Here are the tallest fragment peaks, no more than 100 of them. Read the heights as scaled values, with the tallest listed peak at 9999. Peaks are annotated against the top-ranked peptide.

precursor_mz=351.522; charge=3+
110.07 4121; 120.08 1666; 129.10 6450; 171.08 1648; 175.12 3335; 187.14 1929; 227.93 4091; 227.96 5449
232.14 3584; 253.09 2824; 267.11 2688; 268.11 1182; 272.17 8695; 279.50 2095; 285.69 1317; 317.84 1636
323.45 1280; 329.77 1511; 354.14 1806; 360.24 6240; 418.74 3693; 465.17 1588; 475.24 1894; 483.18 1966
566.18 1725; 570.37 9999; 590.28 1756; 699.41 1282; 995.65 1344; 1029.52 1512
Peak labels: 175.12 y1; 232.14 y2; 360.24 y3; 570.37 y5; 285.69 y5++; 699.41 y6; 418.74 y7++; 279.50 y7+++; 317.84 y8+++; 354.14 b3; 483.18 b4; 465.17 b4-H2O; 253.09 internal DH; 267.11 internal HE; 110.07 immonium H
Sequence: TDHEPLKGR (near certain, 99%)
Chemical formula: C44H73N15O15
Calculated mass: 1051.5411 Da
Explained intensity: 53%
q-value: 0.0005
Organism: Mus musculus
Measured neutral mass: 1051.544 Da

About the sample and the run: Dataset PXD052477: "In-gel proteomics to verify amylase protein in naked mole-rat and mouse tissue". Organisms in this study: Mus musculus and Heterocephalus glaber. Sample details: extract: in-gel tryptic digest. Protein digestion was performed with trypsin. The instrument was Orbitrap Exploris 480, and the fragmentation method was HCD.